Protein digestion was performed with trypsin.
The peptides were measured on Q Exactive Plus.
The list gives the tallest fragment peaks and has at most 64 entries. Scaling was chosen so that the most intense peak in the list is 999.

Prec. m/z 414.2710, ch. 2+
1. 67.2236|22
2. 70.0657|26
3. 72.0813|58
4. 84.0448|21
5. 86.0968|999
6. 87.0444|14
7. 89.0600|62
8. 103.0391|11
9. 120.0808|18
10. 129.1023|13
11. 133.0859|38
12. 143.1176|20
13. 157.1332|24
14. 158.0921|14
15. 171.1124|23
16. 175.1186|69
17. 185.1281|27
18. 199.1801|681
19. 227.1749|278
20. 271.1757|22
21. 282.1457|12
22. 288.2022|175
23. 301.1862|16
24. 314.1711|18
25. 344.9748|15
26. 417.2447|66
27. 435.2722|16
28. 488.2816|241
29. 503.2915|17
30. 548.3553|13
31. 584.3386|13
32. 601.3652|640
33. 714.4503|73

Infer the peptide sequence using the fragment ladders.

Since the precursor at m/z 414.2710 has charge 2+, its neutral mass is 826.527 Da.

We read the y series from the C-terminus, starting from water plus a proton (19.018):
y1 175.1186: +156.1008 = R
y2 288.2022: +113.0836 = L/I
y3 417.2447: +129.0425 = E
y4 488.2816: +71.0369 = A
y5 601.3652: +113.0836 = L/I
y6 714.4503: +113.0851 = L/I
Beyond the last y ion, up to the whole peptide (MH+): 113.08 = L/I

We match the spectrum to LLLAELR, calculated mass 826.528 Da. The ladders do not distinguish L from I.

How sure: 99%
Fragment matches:
* 84.0448 = imm. E-18
* 86.0968 = imm. L/I
* 157.1332 = int(LA-28)
* 158.0921 = y(1)-17
* 175.1186 = y(1)
* 185.1281 = int(LA)
* 199.1801 = a(2)
* 227.1749 = b(2)
* 271.1757 = y(2)-17
* 288.2022 = y(2)
* 301.1862 = y(5)^2
* 314.1711 = int(LAE)
* 417.2447 = y(3)
* 488.2816 = y(4)
* 584.3386 = y(5)-17
* 601.3652 = y(5)
* 714.4503 = y(6)